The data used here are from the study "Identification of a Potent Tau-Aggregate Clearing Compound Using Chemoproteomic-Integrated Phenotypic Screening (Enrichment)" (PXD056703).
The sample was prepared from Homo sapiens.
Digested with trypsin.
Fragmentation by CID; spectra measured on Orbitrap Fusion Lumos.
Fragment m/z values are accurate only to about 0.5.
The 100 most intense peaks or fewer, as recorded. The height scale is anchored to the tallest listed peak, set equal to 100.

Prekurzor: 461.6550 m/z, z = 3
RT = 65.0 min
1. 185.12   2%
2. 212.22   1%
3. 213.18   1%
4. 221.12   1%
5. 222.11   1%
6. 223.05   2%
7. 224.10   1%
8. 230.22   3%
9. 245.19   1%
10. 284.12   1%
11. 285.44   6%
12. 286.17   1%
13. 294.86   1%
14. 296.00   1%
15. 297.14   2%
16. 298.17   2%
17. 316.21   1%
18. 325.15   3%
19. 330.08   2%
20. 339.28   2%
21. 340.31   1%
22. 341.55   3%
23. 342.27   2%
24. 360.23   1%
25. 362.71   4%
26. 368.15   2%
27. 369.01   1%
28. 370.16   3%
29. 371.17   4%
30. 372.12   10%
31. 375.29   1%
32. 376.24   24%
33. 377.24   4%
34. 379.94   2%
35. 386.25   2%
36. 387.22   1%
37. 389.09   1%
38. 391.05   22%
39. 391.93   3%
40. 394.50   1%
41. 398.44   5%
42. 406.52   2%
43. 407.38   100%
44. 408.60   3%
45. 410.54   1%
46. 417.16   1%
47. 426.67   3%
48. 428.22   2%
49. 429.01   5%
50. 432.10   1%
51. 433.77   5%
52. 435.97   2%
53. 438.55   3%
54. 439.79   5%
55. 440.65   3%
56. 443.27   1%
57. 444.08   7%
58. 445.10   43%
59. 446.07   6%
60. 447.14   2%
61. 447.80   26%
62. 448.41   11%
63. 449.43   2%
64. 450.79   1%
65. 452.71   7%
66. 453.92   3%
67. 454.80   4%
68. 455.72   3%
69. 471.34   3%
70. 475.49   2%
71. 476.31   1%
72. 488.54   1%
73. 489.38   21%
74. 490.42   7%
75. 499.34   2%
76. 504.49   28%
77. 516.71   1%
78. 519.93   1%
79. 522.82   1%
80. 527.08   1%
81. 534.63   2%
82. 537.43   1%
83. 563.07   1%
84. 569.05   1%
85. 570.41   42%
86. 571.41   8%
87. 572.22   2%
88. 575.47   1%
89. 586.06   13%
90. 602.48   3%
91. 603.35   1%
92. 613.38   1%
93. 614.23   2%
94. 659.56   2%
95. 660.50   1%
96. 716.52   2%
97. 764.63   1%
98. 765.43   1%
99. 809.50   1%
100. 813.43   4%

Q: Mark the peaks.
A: y1 = 376.24, y2 = 489.38, y3 = 602.48, y4 = 659.56, y6 = 813.43, y6^2 = 407.38, y7^2 = 586.06, b3 = 570.41, b5^2 = 362.71, b7^2 = 447.80, b8^2 = 504.49, y2-H2O = 471.34, a2 = 185.12, y7^3 or b6^2 = 391.05, y1 M+1 = 377.24, y2 M+1 = 490.42, b3 M+1 = 571.41, y3 M+1 = 603.35, y4 M+1 = 660.50

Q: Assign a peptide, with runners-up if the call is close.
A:
  VLK(+229.16)PGGLLK(+229.16), probability 99%

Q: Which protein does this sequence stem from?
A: Ribosomal RNA-processing protein 8 (RRP8, O43159), residues 381 to 389.

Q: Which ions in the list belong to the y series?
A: y1, y2, y3, y4, y6 and y7.

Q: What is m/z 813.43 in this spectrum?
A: m/z 813.43 corresponds to y6, i.e. the last 6 residues (PGGLLK), charge 1+.

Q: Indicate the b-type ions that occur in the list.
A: b3, b5, b7 and b8.